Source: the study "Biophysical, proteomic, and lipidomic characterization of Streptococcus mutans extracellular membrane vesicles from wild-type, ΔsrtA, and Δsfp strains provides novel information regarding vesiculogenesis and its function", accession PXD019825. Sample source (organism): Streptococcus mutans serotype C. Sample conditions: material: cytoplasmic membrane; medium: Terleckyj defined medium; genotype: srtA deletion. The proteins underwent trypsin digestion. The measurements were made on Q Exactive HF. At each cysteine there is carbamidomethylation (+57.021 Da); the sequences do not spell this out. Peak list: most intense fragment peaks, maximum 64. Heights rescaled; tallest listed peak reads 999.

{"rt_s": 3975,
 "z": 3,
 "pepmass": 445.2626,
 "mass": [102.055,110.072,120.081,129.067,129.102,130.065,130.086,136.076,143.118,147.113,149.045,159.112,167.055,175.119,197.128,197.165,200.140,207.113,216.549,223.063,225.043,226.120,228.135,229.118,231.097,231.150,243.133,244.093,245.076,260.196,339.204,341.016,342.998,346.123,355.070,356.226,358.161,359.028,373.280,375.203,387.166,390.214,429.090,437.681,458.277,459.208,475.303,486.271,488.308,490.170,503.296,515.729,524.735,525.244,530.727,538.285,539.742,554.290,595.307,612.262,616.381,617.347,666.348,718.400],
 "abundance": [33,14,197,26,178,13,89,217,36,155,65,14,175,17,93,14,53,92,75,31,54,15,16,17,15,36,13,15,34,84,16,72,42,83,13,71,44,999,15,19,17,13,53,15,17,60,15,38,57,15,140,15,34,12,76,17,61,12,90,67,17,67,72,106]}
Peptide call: KNIFLTEDLIK, high, 99%
Protein match: SMEK domain-containing protein (SMU_1773c, Q8DSK8) | Species: Streptococcus mutans | Observed mass: 1332.766 Da | Stretches of unproven order: K1-I3
Peak identities: 147.11 y1 +K, 260.20 y2 +I, 373.28 y3 +L, 488.31 y4 +D, 617.35 y5 +E, 718.40 y6 +T, 356.23 b3 +KNI, 503.30 b4 +F, 616.38 b5 +L, 129.10 y1-H2O, 130.09 y1-NH3, 226.12 b2-NH3, 339.20 b3-NH3, 486.27 b4-NH3, 475.30 a4, 346.12 TED internal, 358.16 EDL internal, 375.20 NIF internal, 459.21 LTED internal, 102.06 immonium E, 120.08 immonium F